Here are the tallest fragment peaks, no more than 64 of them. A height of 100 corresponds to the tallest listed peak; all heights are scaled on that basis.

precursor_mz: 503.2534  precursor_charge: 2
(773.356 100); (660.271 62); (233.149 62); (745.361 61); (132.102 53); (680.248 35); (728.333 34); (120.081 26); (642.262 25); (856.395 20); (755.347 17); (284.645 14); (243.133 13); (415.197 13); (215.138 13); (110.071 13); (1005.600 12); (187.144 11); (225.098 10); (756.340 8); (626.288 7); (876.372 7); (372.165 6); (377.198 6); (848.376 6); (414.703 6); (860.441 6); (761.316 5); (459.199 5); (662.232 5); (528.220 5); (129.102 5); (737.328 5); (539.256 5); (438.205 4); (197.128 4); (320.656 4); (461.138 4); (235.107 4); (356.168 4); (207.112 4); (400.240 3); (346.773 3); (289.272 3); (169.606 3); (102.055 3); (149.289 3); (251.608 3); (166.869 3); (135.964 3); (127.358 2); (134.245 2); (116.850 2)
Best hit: FSHSSNLTL (firm, 99%)
Mods: none | Elemental formula: C44H68N12O15 | Matched intensity: 66% | Protein match: Zinc finger and SCAN domain-containing protein 21 (ZSCAN21, Q9Y5A6) | Organism: Homo sapiens | Precursor neutral mass: 1004.492 Da
Assigned peaks:
(773.356 100) [b_7]; (660.271 62) [b_6]; (233.149 62) [y_2]; (745.361 61) [a_7]; (132.102 53) [y_1]; (680.248 35) [none]; (728.333 34) [none]; (120.081 26) [immonium F]; (642.262 25) [b_6-H2O]; (856.395 20) [b_8-H2O]; (755.347 17) [b_7-H2O]; (284.645 14) [none]; (243.133 13) [none]; (415.197 13) [none]; (215.138 13) [y_2-H2O]; (110.071 13) [immonium H]; (1005.600 12) [none]; (187.144 11) [none]; (225.098 10) [internal-SH]; (756.340 8) [none]; (626.288 7) [none]; (876.372 7) [none]; (372.165 6) [b_3]; (377.198 6) [y_7-H2O 2+]; (848.376 6) [none]; (414.703 6) [none]; (860.441 6) [none]; (761.316 5) [none]; (459.199 5) [b_4]; (662.232 5) [none]; (528.220 5) [b_5-H2O]; (129.102 5) [none]; (737.328 5) [none]; (539.256 5) [none]; (438.205 4) [none]; (197.128 4) [none]; (320.656 4) [none]; (461.138 4) [none]; (235.107 4) [b_2]; (356.168 4) [none]; (207.112 4) [a_2]; (400.240 3) [none]; (346.773 3) [none]; (289.272 3) [none]; (169.606 3) [none]; (102.055 3) [none]; (149.289 3) [none]; (251.608 3) [none]; (166.869 3) [none]; (135.964 3) [none]; (127.358 2) [none]; (134.245 2) [none]; (116.850 2) [none]

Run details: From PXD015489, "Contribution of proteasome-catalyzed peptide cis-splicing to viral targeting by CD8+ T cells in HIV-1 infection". The sample analysed here came from Homo sapiens. Experimental condition: strain: CD4.221 HLA-C*03:03 transfectant; material: B cell line cells; treatment: HIV-1 NL4-3 infection; extract: HLA class I-bound peptides (W6/32 immunoprecipitation). The experiment did not involve protease digestion of the sample. The measurements were made on Orbitrap Fusion Lumos.